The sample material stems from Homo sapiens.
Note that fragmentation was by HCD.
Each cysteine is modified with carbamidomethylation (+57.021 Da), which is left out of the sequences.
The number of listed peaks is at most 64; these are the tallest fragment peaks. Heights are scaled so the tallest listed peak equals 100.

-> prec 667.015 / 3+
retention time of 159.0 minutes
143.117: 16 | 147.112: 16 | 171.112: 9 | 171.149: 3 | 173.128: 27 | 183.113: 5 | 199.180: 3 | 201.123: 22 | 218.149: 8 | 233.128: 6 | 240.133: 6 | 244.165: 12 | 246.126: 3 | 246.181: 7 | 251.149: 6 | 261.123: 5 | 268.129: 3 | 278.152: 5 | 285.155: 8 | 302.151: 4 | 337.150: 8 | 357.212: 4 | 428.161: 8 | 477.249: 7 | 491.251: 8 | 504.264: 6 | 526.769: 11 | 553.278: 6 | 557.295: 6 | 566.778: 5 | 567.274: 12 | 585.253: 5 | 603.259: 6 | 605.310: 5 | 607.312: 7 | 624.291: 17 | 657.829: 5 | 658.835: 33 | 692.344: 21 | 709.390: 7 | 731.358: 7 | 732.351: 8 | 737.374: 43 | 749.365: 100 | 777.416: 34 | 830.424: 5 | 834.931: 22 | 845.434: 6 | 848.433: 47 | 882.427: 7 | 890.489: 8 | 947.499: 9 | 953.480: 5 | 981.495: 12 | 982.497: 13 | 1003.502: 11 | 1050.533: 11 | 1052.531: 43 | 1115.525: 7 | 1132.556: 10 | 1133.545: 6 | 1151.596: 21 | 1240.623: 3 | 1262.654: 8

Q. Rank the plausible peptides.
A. AVMNAHLPFAVVGSTEEVK (prob. 0.99)

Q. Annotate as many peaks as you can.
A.
- 147.11: y1
- 246.18: y2
- 504.26: y4
- 605.31: y5
- 692.34: y6
- 749.37: y7
- 848.43: y8
- 947.50: y9
- 1262.65: y12
- 171.11: b2
- 302.15: b3
- 624.29: b6
- 737.37: b7
- 981.50: b9
- 491.25: b9 2+
- 1052.53: b10
- 526.77: b10 2+
- 1151.60: b11
- 357.21: y3-H2O
- 731.36: y7-H2O
- 830.42: y8-H2O
- 143.12: a2
- 251.15: int(HL)
- 982.50: b9 isotope

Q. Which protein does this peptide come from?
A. Septin-8 (SEPTIN8, Q92599), residues 229 to 247.

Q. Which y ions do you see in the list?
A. y1, y2, y4, y5, y6, y7, y8, y9 and y12.

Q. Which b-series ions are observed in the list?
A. b2, b3, b6, b7, b9, b10 and b11.

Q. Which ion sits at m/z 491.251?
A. m/z 491.251 is identified as b9 2+, representing the first 9 residues (AVMNAHLPF), charge 2+.